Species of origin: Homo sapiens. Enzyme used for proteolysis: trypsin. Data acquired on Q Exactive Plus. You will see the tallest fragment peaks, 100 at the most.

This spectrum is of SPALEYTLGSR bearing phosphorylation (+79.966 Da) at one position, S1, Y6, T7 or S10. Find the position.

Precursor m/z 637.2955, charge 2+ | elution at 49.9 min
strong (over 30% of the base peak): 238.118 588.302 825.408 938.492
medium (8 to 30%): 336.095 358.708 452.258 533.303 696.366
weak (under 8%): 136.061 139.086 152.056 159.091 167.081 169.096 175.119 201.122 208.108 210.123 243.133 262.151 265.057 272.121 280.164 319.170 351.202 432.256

The fragment evidence, y(6) at 696.366, y(7) at 825.408 and y(8) at 938.492, agrees with S1 but not with Y6. y(6) at 696.366, y(7) at 825.408 and y(8) at 938.492 can be matched with the modification on S1, but not with it on T7. y(6) at 696.366, y(7) at 825.408 and y(8) at 938.492 can be explained by S1 but not by S10. S1 is the modified position, so the peptide reads S(+79.97)PALEYTLGSR.

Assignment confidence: 99%
Peaks accounted for: 167.08: b(2)-98, 169.10: int(PA), 175.12: y(1), 238.12: b(3)-98, 243.13: int(LE), 262.15: y(2), 265.06: b(2), 319.17: y(3), 336.10: b(3), 351.20: b(4)-98, 432.26: y(4), 533.30: y(5), 588.30: precursor-98(2+), 696.37: y(6), 825.41: y(7), 938.49: y(8)